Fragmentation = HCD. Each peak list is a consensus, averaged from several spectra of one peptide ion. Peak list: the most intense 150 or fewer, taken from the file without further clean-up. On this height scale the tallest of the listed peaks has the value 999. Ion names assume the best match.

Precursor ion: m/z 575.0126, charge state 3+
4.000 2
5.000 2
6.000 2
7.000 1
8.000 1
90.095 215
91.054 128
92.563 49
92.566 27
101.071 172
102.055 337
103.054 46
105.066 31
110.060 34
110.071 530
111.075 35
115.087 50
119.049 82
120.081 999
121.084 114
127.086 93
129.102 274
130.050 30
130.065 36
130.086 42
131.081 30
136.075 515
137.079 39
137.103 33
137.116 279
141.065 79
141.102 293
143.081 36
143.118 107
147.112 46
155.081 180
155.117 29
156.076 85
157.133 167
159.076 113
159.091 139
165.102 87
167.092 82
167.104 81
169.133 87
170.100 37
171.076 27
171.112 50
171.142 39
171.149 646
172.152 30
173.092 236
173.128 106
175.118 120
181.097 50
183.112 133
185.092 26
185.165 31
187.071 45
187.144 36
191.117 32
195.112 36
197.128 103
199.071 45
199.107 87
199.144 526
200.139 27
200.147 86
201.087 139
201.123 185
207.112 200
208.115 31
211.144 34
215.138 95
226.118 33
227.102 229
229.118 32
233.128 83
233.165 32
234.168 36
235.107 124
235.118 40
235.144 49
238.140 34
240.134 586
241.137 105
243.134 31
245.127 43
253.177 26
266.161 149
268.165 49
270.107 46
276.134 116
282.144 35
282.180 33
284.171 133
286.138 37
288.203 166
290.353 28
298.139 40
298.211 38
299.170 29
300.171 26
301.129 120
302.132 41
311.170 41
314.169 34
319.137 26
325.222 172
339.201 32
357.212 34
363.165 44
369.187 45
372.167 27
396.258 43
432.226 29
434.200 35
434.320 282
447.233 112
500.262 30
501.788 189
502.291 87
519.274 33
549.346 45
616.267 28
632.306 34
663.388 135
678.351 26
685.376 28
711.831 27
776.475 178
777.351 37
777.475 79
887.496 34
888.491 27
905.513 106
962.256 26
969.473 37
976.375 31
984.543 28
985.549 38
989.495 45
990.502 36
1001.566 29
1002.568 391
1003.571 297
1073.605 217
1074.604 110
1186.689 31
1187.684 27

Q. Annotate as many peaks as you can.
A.
  434.320 y_3+ +K(+8)IR(+10)
  549.346 y_4+ +D
  663.388 y_5+ +N
  776.475 y_6+ +I
  905.513 y_7+ +E
  1002.568 y_8+ +P
  501.788 y_8++
  1073.605 y_9+ +A
  1186.689 y_10+ +I
  199.144 b_2+ +VV
  298.211 b_3+ +V
  985.549 y_8-NH3+
  171.149 a_2+
  240.134 internal PAA
  268.165 internal VPA
  282.180 internal IAP
  298.139 internal APE
  339.201 internal VPAA
  102.055 E immonium
  172.152 a_2+ iso1
  200.147 b_2+ iso1
  241.137 internal PAA iso1
  502.291 y_8++ iso1
  777.475 y_6+ iso1
  1003.571 y_8+ iso1
  1074.604 y_9+ iso1
  1187.684 y_10+ iso1

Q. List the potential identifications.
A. VVVPAAIAPEINDK(+8)IR(+10) 0.99

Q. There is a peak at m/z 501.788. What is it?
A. What appears at m/z 501.788 is y_8++, namely the last 8 residues (PEINDKIR), charge 2+.

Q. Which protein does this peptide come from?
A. D-alanine--D-alanine ligase A (ddlA, P0A6J8), residues 268 to 283.

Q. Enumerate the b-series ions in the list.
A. b2 and b3.